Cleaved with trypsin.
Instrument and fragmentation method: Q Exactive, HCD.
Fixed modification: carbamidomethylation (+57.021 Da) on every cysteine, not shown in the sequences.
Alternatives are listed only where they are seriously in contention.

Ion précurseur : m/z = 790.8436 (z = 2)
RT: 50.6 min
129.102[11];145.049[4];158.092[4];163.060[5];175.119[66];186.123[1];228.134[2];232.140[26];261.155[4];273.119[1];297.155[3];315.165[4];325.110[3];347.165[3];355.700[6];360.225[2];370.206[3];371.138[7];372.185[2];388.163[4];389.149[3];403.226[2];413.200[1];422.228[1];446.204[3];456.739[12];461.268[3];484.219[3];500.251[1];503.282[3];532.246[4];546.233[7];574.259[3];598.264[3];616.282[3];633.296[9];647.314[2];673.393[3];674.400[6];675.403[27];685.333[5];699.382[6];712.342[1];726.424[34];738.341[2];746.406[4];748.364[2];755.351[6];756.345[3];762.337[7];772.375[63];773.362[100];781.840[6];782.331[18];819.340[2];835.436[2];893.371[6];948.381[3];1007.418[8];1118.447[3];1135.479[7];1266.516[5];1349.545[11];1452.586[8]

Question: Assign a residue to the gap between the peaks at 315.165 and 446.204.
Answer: The observed gap, 131.039, agrees with the residue mass of methionine (M), 131.040.

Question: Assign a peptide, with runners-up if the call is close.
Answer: KGEMQNMETGQDGR
Estimated probability: 99%

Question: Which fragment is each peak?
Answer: y1-17 = 158.092, y1 = 175.119, b2 = 186.123, y2 = 232.140, b3-18 = 297.155, b3 = 315.165, y3 = 347.165, internal EMQ-18 = 371.138, internal EMQ = 389.149, b4 = 446.204, y5 = 532.246, b5 = 574.259, y6 = 633.296, y7 = 762.337, parent-18^2 = 781.840, parent-17^2 = 782.331, b7 = 819.340, y8 = 893.371, b8 = 948.381, y9 = 1007.418, y10-17 = 1118.447, y10 = 1135.479, y11 = 1266.516, b12 = 1349.545, y13 = 1452.586

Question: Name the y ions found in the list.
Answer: y1, y2, y3, y5, y6, y7, y8, y9, y10, y11 and y13.

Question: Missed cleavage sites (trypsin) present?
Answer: It contains 1, located after K1.